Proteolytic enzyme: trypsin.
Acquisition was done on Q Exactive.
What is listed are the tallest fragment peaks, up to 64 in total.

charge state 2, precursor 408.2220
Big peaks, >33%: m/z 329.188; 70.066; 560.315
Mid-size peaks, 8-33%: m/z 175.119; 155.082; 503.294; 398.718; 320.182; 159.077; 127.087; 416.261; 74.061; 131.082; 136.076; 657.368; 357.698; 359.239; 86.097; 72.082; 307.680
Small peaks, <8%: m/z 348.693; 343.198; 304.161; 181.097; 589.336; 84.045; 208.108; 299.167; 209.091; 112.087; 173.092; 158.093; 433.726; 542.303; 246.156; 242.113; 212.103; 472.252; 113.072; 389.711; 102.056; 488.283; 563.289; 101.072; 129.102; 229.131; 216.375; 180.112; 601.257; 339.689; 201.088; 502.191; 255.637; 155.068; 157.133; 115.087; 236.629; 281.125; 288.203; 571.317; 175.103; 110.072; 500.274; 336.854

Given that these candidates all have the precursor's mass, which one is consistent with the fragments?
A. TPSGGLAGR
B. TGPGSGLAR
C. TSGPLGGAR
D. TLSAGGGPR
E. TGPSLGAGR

TGPGSGLAR, candidate B. Matched b and y ions: 3 for A, 10 for B, 3 for C, 3 for D and 6 for E.

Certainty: high
Interpreted peaks:
175.119 → y1
246.156 → y2
359.239 → y3
416.261 → y4
503.294 → y5
560.315 → y6
657.368 → y7
329.188 → y7^2
357.698 → y8^2
159.077 → b2
158.093 → y1-NH3
229.131 → y2-NH3
542.303 → y6-H2O
320.182 → y7-H2O^2
348.693 → y8-H2O^2
74.061 → a1
131.082 → a2
127.087 → int(GP-CO)
155.082 → int(GP)
212.103 → int(GPG)
242.113 → int(PGS)
70.066 → imm(P)
86.097 → imm(L/I)
112.087 → imm(R-NH3)